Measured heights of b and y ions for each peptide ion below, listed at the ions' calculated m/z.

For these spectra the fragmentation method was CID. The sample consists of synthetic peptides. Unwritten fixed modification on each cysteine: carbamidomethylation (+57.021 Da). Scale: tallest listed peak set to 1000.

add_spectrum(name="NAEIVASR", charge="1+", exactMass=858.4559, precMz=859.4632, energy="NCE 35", mz_array=np.array([262.151,315.130,333.188,428.214,432.257,527.282,545.341,598.320,674.383,685.352,745.420]), intensity_array=np.array([20,150,20,230,40,170,1000,40,80,90,120]), ion=["y2","b3","y3","b4","y4","b5","y5","b6","y6","b7","y7"])

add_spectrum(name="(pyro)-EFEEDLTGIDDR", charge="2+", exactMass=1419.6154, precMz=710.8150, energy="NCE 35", mz_array=np.array([259.108,290.146,338.667,388.150,395.209,405.173,517.193,518.257,575.278,581.765,632.220,655.299,676.326,745.304,789.410,846.352,903.373,904.437,1016.457,1033.480,1131.484,1162.522,1246.511]), intensity_array=np.array([60,190,30,90,20,980,90,190,1000,70,380,40,760,450,130,800,90,190,990,60,40,10,20]), ion=["b2","y2","y6^2","b3","y7^2","y3","b4","y4","y5","y10^2","b5","y11^2","y6","b6","y7","b7","b8","y8","b9","y9","b10","y10","b11"])

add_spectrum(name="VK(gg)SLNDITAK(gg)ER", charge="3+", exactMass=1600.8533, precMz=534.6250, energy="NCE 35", mz_array=np.array([175.119,271.668,273.653,304.162,309.172,342.214,359.696,386.203,416.238,429.246,442.745,473.751,493.269,528.788,542.330,546.299,617.337,630.831,649.857,656.373,714.378,718.384,751.900,771.400,831.468,884.484,985.531]), intensity_array=np.array([20,30,10,110,50,50,300,160,90,300,90,20,260,30,10,270,380,60,60,40,50,1000,20,540,10,130,20]), ion=["y1","b4^2","y3^2","y2","y4^2","b2","y5^2","b6^2","y6^2","b3","b7^2","y7^2","b8^2","b9^2","b4","y3","y4","y10^2","b10^2","b5","b11^2","y5","y11^2","b6","y6","b7","b8"])